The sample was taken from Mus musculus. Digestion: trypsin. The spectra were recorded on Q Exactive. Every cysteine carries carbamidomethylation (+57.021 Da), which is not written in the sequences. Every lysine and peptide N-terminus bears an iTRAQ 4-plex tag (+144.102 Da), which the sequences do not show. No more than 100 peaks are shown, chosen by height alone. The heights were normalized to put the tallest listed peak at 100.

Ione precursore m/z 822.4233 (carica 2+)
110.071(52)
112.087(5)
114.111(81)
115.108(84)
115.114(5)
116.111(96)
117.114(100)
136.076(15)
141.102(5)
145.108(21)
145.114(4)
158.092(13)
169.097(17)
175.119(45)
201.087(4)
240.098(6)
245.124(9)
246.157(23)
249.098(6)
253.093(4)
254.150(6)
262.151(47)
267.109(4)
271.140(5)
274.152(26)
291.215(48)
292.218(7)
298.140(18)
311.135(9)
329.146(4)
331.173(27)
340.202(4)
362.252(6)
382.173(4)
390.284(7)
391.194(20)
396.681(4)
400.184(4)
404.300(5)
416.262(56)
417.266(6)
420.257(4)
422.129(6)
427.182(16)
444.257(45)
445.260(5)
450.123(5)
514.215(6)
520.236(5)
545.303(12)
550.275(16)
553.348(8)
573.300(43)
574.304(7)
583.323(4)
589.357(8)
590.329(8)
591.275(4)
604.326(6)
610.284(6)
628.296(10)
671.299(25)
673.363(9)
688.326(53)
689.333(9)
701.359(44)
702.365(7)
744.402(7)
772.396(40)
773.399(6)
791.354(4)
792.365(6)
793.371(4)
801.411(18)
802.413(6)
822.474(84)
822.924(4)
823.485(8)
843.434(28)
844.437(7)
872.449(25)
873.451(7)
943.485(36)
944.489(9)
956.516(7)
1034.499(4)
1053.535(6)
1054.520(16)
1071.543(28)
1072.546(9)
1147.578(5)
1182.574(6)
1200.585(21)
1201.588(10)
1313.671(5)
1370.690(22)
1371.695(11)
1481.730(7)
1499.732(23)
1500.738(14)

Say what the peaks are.
175.119 y1 +R, 262.151 y2 +S, 391.194 y3 +E, 520.236 y4 +E, 591.275 y5 +A, 688.326 y6 +P, 801.411 y7 +L, 872.449 y8 +A, 943.485 y9 +A, 1071.543 y10 +Q, 1200.585 y11 +E, 1313.671 y12 +L, 1370.690 y13 +G, 274.152 b1 +E, 331.173 b2 +G, 444.257 b3 +L, 573.300 b4 +E, 701.359 b5 +Q, 772.396 b6 +A, 843.434 b7 +A, 956.516 b8 +L, 158.092 y1-17, 245.124 y2-17, 671.299 y6-17, 1053.535 y10-18, 1054.520 y10-17, 1182.574 y11-18, 246.157 a1, 416.262 a3, 545.303 a4, 673.363 a5, 744.402 a6, 141.102 PA-28 internal, 169.097 PA internal, 201.087 AE internal, 271.140 QAA internal, 298.140 PAE internal, 311.135 EQA-18 internal, 329.146 EQA internal, 400.184 EQAA internal, 427.182 PAEE internal, 514.215 PAEES internal, 112.087 imm R-17, 145.108 tag ion, 114.111 reporter, 115.108 reporter, 115.114 reporter, 116.111 reporter, 117.114 reporter, 417.266 a3 isotope, 445.260 b3 isotope, 574.304 b4 isotope, 689.333 y6 isotope, 702.365 b5 isotope, 773.399 b6 isotope, 802.413 y7 isotope, 844.437 b7 isotope, 873.451 y8 isotope, 944.489 y9 isotope, 1072.546 y10 isotope, 1201.588 y11 isotope, 1371.695 y13 isotope

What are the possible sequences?
EGLEQAALPAEESR (secure, 99%)

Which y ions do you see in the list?
y1, y2, y3, y4, y5, y6, y7, y8, y9, y10, y11, y12 and y13.

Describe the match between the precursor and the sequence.
The error is +2.2 ppm, given a calculated m/z of 822.4215.

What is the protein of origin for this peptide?
Thioredoxin-related transmembrane protein 4 (Tmx4, Q8C0L0), residues 21 to 34.